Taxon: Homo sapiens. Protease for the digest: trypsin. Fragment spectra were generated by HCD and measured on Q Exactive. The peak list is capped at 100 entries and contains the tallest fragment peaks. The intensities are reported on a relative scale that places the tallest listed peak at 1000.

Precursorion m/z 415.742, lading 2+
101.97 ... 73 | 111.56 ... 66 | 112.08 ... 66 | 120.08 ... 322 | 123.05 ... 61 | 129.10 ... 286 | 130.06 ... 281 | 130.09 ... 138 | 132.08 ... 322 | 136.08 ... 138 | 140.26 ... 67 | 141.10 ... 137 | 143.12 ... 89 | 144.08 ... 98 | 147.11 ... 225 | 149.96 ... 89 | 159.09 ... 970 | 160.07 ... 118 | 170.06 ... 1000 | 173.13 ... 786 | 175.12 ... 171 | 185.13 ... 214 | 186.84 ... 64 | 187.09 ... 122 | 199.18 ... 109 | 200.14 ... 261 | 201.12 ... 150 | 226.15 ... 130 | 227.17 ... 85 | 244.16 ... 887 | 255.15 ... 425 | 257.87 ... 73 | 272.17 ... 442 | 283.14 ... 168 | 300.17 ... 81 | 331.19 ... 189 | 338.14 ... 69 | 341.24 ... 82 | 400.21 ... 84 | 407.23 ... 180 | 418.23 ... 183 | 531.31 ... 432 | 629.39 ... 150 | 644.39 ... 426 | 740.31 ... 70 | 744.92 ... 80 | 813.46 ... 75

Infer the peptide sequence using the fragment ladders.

In neutral form, the 2+ precursor at m/z 415.742 has a mass of 829.469 Da.

Start at 19.018 (water plus a proton) and follow the y series from the C-terminus:
y1 147.11: +128.09 = K
y2 244.16: +97.05 = P
y3 331.19: +87.03 = S
y4 418.23: +87.04 = S
y5 531.31: +113.08 = L/I
y6 644.39: +113.08 = L/I
From the last y ion to the whole peptide (MH+): 186.09 = W

Answer: the peptide is WLLSSPK, with calculated mass 829.470 Da. The mass differences alone cannot distinguish L from I.

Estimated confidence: near certain
Annotation: 147.11 = y1, 244.16 = y2, 331.19 = y3, 418.23 = y4, 531.31 = y5, 644.39 = y6, 300.17 = b2, 129.10 = y1-18, 130.09 = y1-17, 226.15 = y2-18, 400.21 = y4-18, 272.17 = a2, 407.23 = p-17(2+), 159.09 = W immonium